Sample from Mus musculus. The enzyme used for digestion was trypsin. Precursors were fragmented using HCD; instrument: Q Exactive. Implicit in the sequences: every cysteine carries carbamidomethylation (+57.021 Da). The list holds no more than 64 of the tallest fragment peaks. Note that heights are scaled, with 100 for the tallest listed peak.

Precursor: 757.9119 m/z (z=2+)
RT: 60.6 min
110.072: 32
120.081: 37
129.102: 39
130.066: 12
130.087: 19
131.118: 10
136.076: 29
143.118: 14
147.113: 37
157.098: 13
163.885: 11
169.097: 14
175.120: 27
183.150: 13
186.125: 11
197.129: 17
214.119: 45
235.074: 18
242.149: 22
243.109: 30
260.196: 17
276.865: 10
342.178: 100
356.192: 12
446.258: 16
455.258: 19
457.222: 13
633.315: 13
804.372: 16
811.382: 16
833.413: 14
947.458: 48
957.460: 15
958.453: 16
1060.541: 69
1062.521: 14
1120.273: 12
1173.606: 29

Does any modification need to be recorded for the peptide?
No.

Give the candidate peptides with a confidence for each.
{"VNQIINNCIDALK": 0.99}

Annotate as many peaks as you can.
147.11: y1, 260.20: y2, 446.26: y4, 833.41: y7, 947.46: y8, 1060.54: y9, 1173.61: y10, 214.12: b2, 342.18: b3, 455.26: b4, 129.10: y1-H2O, 130.09: y1-NH3, 186.13: a2, 242.15: QI internal, 243.11: NQ internal, 356.19: NQI internal

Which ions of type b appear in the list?
b2, b3 and b4.